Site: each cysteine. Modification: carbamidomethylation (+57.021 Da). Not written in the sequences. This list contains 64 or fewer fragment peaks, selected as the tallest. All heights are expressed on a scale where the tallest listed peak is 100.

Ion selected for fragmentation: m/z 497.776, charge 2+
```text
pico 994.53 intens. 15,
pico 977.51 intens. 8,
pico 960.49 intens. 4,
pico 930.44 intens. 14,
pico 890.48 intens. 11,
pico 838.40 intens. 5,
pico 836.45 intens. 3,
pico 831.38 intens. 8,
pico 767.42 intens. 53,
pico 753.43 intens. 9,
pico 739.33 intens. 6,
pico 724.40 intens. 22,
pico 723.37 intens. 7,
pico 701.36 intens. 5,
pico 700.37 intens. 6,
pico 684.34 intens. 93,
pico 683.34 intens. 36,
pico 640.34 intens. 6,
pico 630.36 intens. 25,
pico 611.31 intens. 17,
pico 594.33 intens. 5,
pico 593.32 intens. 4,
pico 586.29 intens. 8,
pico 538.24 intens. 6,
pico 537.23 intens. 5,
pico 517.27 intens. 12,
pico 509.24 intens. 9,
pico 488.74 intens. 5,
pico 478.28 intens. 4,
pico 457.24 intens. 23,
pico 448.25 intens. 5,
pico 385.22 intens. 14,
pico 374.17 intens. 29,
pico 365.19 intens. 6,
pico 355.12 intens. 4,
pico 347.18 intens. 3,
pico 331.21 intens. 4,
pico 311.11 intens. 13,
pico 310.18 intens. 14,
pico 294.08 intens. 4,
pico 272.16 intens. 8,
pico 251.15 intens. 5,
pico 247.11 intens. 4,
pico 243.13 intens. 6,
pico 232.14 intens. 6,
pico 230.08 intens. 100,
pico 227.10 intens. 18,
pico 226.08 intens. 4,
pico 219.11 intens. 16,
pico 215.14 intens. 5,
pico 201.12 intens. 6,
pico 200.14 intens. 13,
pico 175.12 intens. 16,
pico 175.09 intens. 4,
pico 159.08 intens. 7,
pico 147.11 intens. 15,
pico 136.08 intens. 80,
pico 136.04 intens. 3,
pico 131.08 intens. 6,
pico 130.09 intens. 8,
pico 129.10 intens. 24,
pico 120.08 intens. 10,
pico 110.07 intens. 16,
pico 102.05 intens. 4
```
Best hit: NLHLNLDR, confident, 98%
Modifications: none; Molecular formula: C42H71N15O13; Monoisotopic mass: 993.5356 Da; Bonds covered: 4 of 7; Precursor neutral mass: 993.537 Da; Order not shown by the fragments: N1-L2, N5-D7
Matched peaks:
mz,ion
110.07,imm. H
175.12,y1
200.14,a2
347.18,b3-18
365.19,b3
385.22,y3-18
478.28,b4
517.27,y4
630.36,y5
767.42,y6

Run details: The sample analysed here came from Nicotiana benthamiana. The sample: material: leaf nuclear fractions and isolated Cajal bodies; extract: fluorescence-activated sorted nuclei and particles, crosslink reversed; method: label-free, Orbitrap Exploris 480, top20 HCD; pooled peak list. Peptides were produced with trypsin as the protease. These are deconvoluted peaks, so an ion of higher charge, the precursor included, can appear at its 1+ m/z.